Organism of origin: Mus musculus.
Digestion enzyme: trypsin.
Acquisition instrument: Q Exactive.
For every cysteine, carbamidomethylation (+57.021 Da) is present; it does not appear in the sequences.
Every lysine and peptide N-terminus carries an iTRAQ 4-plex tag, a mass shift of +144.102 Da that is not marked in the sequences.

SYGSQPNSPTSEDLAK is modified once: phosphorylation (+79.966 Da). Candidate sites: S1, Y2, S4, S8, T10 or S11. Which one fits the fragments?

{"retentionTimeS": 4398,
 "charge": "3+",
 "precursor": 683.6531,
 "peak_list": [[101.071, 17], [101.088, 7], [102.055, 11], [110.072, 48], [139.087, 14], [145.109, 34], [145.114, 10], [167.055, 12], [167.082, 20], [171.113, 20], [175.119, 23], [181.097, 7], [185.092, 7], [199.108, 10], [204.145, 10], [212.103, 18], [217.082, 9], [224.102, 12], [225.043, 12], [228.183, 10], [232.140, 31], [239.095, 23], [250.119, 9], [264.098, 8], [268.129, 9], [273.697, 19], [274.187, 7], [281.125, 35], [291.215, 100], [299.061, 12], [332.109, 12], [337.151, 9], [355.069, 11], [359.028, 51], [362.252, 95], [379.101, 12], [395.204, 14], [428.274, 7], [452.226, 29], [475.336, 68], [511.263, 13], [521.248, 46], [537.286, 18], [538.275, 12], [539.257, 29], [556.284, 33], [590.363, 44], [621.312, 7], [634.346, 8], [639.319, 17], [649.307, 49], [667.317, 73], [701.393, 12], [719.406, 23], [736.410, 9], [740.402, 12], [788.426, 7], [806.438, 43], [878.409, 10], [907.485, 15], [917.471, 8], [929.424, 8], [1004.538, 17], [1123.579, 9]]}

When tested against y(7) at 907.485 and y(8) at 1004.538, the placement at S8 holds and the placement at T10 does not. A modification at S8 accounts for y(6) at 806.438, y(7) at 907.485 and y(8) at 1004.538, whereas one at S11 does not. The ions b(4) at 539.257, b(5) at 667.317 and b(7) at 878.409 fit S8 and not S4. The location is S8: SYGSQPNS(ph)PTSEDLAK.

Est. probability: 99%
Fragment assignments: imm Q = 101.071, imm E = 102.055, whole tag = 145.109, internal PT-CO = 171.113, internal PT-H2O = 181.097, internal PT = 199.108, a(1) = 204.145, internal PN = 212.103, internal SE = 217.082, b(1) = 232.140, y(1)-NH3 = 274.187, y(1) = 291.215, internal SED = 332.109, y(2) = 362.252, internal PNS(ph) = 379.101, b(2) = 395.204, b(3) = 452.226, y(3) = 475.336, a(4) = 511.263, b(4)-H2O = 521.248, y(9)-H3PO4(2+) = 537.286, b(4) = 539.257, y(4) = 590.363, a(5) = 639.319, b(5)-H2O = 649.307, b(5) = 667.317, y(5)-H2O = 701.393, y(5) = 719.406, y(6)-H2O = 788.426, y(6) = 806.438, b(7) = 878.409, y(7) = 907.485, y(8) = 1004.538